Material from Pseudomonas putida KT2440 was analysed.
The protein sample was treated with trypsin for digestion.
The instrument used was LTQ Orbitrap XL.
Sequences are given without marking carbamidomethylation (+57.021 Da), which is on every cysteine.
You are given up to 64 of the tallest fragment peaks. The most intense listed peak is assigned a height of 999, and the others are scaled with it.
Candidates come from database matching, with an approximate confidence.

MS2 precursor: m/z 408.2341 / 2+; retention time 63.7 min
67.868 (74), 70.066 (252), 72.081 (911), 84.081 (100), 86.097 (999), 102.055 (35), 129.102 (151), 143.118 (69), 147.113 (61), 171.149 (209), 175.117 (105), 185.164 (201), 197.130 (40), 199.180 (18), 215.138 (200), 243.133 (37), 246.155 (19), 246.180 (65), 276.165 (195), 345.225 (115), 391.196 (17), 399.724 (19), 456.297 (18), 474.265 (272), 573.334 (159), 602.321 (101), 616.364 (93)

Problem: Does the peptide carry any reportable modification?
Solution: Modifications to report: none.

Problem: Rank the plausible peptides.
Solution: ELVEVAR (0.99)

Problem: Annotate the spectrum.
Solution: 72.081: V immonium | 86.097: L/I immonium | 102.055: a1 | 175.117: y1 | 215.138: a2 | 243.133: b2 | 246.155: y2 | 345.225: y3 | 399.724: precursor-NH3 2+ | 474.265: y4 | 573.334: y5